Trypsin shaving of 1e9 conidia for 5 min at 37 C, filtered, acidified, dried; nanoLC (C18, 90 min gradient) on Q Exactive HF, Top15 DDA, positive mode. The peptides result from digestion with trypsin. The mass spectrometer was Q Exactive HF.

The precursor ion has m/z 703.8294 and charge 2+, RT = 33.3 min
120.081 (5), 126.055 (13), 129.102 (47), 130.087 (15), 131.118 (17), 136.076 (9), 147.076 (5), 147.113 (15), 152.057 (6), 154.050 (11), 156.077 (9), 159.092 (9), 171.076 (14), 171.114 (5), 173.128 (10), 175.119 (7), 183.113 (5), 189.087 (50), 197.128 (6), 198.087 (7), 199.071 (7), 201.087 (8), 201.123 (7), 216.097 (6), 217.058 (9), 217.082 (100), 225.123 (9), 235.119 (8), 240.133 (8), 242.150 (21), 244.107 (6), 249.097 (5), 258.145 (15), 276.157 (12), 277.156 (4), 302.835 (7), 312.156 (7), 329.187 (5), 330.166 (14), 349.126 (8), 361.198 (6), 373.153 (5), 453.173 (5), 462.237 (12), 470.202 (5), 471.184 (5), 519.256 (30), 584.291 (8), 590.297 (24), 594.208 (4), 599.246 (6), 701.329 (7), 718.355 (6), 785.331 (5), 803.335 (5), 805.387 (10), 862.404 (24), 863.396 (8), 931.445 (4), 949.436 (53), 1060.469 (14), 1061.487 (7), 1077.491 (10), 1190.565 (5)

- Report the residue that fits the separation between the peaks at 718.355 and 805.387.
  That is a gap of 87.032, so it matches serine (S) (residue mass 87.032).

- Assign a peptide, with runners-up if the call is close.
  SELQSGSQAGWEK
Posterior probability: 0.99

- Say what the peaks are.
  147.113 is y1, 276.157 is y2, 462.237 is y3, 519.256 is y4, 590.297 is y5, 718.355 is y6, 805.387 is y7, 862.404 is y8, 949.436 is y9, 1077.491 is y10, 1190.565 is y11, 217.082 is b2, 330.166 is b3, 129.102 is y1-18, 130.087 is y1-17, 258.145 is y2-18, 701.329 is y6-17, 1060.469 is y10-17, 199.071 is b2-18, 312.156 is b3-18, 189.087 is a2, 198.087 is int. QS-18, 216.097 is int. QS, 242.150 is int. LQ, 244.107 is int. GW, 373.153 is int. GWE, 159.092 is immonium W

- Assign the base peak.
  You are looking at b2 at m/z 217.082, which corresponds to the first 2 residues (SE), charge 1+.